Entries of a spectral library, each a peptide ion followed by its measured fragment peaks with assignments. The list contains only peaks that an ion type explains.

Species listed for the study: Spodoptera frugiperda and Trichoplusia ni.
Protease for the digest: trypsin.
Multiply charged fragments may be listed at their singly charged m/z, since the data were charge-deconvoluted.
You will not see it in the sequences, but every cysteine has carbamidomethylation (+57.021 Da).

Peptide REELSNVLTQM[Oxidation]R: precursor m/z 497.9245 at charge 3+
{175.1191, 0.131} "y1"; {405.7134, 0.024} "b7-H2O 2+"; {415.1956, 0.125} "b3"; {450.2152, 0.034} "y3"
{487.2630, 0.344} "y4-CH4SO"; {528.2798, 0.099} "b4"; {551.2635, 0.480} "y4"; {597.3004, 0.151} "b5-H2O"
{600.3477, 0.252} "y5-CH4SO"; {615.3146, 0.088} "b5"; {664.3444, 0.346} "y5"; {701.3630, 0.046} "a6"
{711.3436, 0.026} "b6-H2O"; {729.3539, 1.000} "b6"; {811.4032, 0.045} "b7-NH3"; {828.4248, 0.348} "b7"
Confidence: 99%

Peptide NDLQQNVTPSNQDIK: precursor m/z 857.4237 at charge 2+
{147.1139, 0.041} "y1"; {202.0834, 0.031} "a2"; {230.0764, 0.339} "b2"; {257.1247, 0.056} "int QQ"
{325.1530, 0.044} "b3-H2O"; {343.1614, 0.387} "b3"; {471.2206, 0.072} "b4"; {542.2211, 0.237} "int PSNQD"
{696.2963, 0.041} "b6-NH3"; {704.3542, 0.059} "y6"; {784.3856, 0.106} "y7-NH3"; {795.3588, 0.038} "b7-NH3"
{801.4120, 1.000} "y7"; {902.4572, 0.629} "y8"; {1001.5250, 0.131} "y9"; {1115.5811, 0.335} "y10"
{1226.6052, 0.246} "y11-NH3"
Confidence: 99%